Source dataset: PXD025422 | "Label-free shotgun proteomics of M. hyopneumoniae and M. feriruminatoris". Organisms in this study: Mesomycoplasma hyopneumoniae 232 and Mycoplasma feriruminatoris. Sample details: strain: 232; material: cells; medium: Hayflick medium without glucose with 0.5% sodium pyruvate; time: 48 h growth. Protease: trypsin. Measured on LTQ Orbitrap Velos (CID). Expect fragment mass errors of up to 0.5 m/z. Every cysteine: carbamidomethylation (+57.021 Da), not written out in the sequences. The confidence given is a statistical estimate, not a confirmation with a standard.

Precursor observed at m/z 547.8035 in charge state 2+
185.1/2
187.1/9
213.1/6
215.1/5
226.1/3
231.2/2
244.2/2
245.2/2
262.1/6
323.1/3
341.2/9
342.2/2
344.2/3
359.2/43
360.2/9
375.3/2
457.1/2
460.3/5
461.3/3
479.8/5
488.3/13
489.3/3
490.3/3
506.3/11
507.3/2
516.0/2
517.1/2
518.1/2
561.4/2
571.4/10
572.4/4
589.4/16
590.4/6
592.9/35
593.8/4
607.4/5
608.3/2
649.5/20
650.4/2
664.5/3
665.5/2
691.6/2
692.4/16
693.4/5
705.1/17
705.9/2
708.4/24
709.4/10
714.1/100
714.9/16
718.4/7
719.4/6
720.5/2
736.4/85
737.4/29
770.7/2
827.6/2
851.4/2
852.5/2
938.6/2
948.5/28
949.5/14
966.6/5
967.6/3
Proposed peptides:
  RAFITFPDK	secure
Theoretical neutral mass: 1093.5920 Da
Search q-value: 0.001
Taxon: Mesomycoplasma hyopneumoniae
Neutral mass: 1093.592 Da
Stretches of unproven order: A2-F3
Interpreted peaks:
y2-18: 244.2
y2: 262.1
y3-18: 341.2
y3: 359.2
y3 M+1: 360.2
b3: 375.3
a4: 460.3
b4: 488.3
y4: 506.3
y4 M+1: 507.3
a5: 561.4
b5-18: 571.4
b5: 589.4
y5: 607.4
y5 M+1: 608.3
a6: 708.4
b6-18: 718.4
b6: 736.4
b6 M+1: 737.4
y8: 938.6
b8: 948.5
b8 M+1: 949.5